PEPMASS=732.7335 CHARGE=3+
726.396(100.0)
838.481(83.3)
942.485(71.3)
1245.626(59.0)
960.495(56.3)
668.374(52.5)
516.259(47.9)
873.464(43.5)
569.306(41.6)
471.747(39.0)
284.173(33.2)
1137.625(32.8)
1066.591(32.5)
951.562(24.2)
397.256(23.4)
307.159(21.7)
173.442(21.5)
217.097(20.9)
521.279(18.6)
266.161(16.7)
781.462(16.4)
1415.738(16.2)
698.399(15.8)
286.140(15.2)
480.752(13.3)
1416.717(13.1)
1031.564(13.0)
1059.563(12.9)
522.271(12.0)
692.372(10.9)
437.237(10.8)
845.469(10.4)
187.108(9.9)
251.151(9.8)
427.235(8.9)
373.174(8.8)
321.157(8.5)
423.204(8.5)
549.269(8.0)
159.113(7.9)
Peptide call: [Delta:H(2)C(2)]-DRFAPIFSVADLGIVGDLHK, probability 80%; another sequence or form, probability 20%
Neutral mass: 2195.179 Da
Peak annotations: 159.113 internal SV-CO | 187.108 internal SV | 251.151 internal LH | 266.161 y2-H2O | 284.173 y2 | 286.140 internal VAD | 307.159 b5^2 | 373.174 internal SVAD | 397.256 y3 | 437.237 b7^2 | 471.747 b8-H2O^2 | 480.752 b8^2 | 516.259 b4 | 521.279 b9-H2O^2 | 569.306 y5 | 668.374 y6 | 698.399 a6 | 726.396 b6 | 781.462 y7 | 838.481 y8 | 845.469 a7 | 873.464 b7 | 942.485 b8-H2O | 951.562 y9 | 960.495 b8 | 1031.564 a9 | 1059.563 b9 | 1066.591 y10 | 1137.625 y11 | 1245.626 b11 | 1415.738 b13

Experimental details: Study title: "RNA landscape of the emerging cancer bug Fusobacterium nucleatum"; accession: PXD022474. Organism: Fusobacterium nucleatum subsp. nucleatum ATCC 23726. Sample conditions: strain: ATCC 23726. Proteins were proteolysed with trypsin. Mass spectrometer Orbitrap Fusion, fragmentation HCD.